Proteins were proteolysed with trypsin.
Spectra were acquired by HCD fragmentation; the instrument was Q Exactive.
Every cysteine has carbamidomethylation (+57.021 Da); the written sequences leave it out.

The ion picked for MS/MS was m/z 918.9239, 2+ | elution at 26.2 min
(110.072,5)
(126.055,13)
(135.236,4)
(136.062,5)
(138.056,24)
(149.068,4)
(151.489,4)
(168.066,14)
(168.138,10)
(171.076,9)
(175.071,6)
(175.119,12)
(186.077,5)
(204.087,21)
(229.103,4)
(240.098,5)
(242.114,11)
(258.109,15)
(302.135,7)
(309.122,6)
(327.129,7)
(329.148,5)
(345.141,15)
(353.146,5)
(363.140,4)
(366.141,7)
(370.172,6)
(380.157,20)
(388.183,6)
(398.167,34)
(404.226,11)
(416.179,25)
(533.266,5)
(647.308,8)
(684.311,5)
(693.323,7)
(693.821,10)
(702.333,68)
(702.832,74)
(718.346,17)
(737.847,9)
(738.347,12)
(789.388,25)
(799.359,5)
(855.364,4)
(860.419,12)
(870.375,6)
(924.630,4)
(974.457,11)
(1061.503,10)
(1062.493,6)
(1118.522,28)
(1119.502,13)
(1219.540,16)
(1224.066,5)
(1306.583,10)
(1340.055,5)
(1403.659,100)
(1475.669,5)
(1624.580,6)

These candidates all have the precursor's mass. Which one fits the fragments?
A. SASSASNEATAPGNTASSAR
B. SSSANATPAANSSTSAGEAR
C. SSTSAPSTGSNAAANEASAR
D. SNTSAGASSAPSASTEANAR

Best fit: C

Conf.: high, 99%
Annotation: b2 = 175.071, y1 = 175.119, b3-H2O = 258.109, b4-H2O = 345.141, y4 = 404.226, b5-H2O = 416.179, y5 = 533.266, y6 = 647.308, y15-H2O++ = 693.323, y15-NH3++ = 693.821, y15++ = 702.333, y15++ iso1 = 702.832, y7 = 718.346, y16++ = 737.847, y16++ iso1 = 738.347, y8 = 789.388, y9 = 860.419, y10 = 974.457, y11 = 1061.503, y12 = 1118.522, b13 = 1119.502, y14 = 1306.583, y15 = 1403.659